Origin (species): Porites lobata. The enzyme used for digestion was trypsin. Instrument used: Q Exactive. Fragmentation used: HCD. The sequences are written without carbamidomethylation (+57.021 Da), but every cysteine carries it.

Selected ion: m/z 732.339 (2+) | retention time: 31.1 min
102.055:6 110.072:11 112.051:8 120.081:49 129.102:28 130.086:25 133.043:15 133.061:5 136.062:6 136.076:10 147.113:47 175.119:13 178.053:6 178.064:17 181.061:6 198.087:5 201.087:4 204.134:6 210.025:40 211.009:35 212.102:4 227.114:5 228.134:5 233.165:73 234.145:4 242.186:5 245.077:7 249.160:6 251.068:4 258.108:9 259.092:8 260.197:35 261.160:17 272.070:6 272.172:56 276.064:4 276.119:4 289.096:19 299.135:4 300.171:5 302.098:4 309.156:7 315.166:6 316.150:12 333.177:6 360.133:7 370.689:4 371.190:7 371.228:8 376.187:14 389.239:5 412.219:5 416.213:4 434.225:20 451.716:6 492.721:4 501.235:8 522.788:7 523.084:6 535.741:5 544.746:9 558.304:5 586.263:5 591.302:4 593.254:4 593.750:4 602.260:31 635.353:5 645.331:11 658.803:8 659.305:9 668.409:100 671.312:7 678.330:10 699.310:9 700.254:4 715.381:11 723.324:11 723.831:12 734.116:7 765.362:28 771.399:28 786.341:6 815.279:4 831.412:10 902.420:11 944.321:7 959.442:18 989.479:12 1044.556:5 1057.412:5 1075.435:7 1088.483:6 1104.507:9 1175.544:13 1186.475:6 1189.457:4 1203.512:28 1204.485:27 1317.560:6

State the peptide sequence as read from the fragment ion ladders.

The precursor sits at m/z 732.339 with charge 2+, so the neutral mass is 1462.663 Da.

Reading the y ions from the C-terminus, with water plus a proton (19.018) as the start:
y1 147.113: +128.095 = K
y2 260.197: +113.084 = L/I
y3 389.239: +129.042 = E
y5 591.302: +202.063 = possibly A + M, or D + S
y6 678.330: +87.028 = S
y7 765.362: +87.032 = S
y8 902.420: +137.058 = H
y9 959.442: +57.022 = G
y10 1088.483: +129.041 = E
y11 1203.512: +115.029 = D
Last y -> MH+ (whole peptide): 260.16 = possibly F + L/I

b series, N-terminal end first, starting from the mass of a proton (1.007):
b2 261.160: +260.153 = possibly F + L/I
b3 376.187: +115.027 = D
b 699.310: +323.123 = possibly H + W
b 786.341: +87.031 = S
b 1075.435: +289.094 = a gap that this step does not resolve
b 1204.485: +129.050 = E
b 1317.560: +113.075 = L/I
Subtracting water and the last b ion from MH+: 128.10 = K

From these steps alone: <gap 260.153>DEGHSS<gap 202.063>ELK. L is written for L/I.

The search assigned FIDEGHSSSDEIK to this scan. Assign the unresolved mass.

260.153 = FI (calculated 260.152)
202.063 = SD (calculated 202.059)
The peptide's calculated mass is 1462.658 Da.

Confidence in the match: secure
Fragment ions:
102.06 → imm. E
110.07 → imm. H
120.08 → imm. F
129.10 → y(1)-18
130.09 → y(1)-17
147.11 → y(1)
233.17 → a(2)
242.19 → y(2)-18
245.08 → internal DE
260.20 → y(2)
261.16 → b(2)
302.10 → internal DEG
371.23 → y(3)-18
376.19 → b(3)
389.24 → y(3)
451.72 → y(8)^2
535.74 → y(10)-18^2
544.75 → y(10)^2
591.30 → y(5)
593.25 → y(11)-18^2
593.75 → y(11)-17^2
602.26 → y(11)^2
658.80 → y(12)^2
659.31 → y(12)^2 13C
671.31 → a(6)
678.33 → y(6)
699.31 → b(6)
723.32 → parent-18^2
723.83 → parent-18^2 13C
765.36 → y(7)
786.34 → b(7)
902.42 → y(8)
959.44 → y(9)
1075.44 → b(10)
1088.48 → y(10)
1186.48 → b(11)-18
1203.51 → y(11)
1204.49 → b(11)
1317.56 → b(12)